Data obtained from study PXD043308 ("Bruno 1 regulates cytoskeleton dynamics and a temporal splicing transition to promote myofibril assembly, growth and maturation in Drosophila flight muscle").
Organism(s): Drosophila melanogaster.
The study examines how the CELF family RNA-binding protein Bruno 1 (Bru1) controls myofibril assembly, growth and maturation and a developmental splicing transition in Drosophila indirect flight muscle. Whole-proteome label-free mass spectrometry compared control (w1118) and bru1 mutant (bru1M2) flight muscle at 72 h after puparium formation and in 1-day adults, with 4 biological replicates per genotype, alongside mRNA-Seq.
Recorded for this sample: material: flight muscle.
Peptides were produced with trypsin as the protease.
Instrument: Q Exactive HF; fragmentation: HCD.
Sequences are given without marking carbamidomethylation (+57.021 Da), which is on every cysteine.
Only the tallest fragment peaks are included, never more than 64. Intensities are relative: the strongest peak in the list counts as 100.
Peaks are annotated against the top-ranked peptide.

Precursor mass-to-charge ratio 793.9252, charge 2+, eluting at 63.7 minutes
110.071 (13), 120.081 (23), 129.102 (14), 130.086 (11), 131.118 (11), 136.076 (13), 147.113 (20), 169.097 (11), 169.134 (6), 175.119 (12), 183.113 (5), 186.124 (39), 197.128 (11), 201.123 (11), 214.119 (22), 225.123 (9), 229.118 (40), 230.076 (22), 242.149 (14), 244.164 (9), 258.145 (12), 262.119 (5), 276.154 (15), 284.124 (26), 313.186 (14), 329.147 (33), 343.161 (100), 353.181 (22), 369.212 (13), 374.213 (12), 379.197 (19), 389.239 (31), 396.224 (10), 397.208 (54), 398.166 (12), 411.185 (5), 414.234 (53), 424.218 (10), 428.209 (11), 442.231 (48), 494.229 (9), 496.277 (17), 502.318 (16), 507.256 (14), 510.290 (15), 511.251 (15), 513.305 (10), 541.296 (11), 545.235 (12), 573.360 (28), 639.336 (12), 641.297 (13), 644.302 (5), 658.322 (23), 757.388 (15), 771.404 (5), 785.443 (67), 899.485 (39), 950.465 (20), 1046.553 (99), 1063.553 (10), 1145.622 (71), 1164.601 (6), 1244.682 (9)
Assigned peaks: 120.081 is immonium F | 129.102 is y_1-18 | 130.086 is y_1-17 | 147.113 is y_1 | 186.124 is int NV-28 | 201.123 is a_2 | 214.119 is int NV | 229.118 is b_2 | 230.076 is int DN | 258.145 is y_2-18 | 262.119 is int FN | 276.154 is y_2 | 284.124 is int PDA | 313.186 is int NVV | 329.147 is int DNV | 343.161 is b_3 | 389.239 is y_3 | 397.208 is int PDAI | 398.166 is int NPDA | 414.234 is a_4 | 424.218 is b_4-18 | 442.231 is b_4 | 502.318 is y_4 | 510.290 is int PDAII | 513.305 is a_5 | 541.296 is b_5 | 573.360 is y_5 | 639.336 is int PDAIIE | 785.443 is y_7 | 899.485 is y_8 | 1046.553 is y_9 | 1145.622 is y_10 | 1244.682 is y_11
Shortlist: {"LDNVVFNPDAIIEK": "very strong, 99%"}
Formula: C72H115N17O23
Calculated mass: 1585.8352 Da
Cleavages seen: 11 of 13
Order not shown by the fragments: L1-D2, P8-D9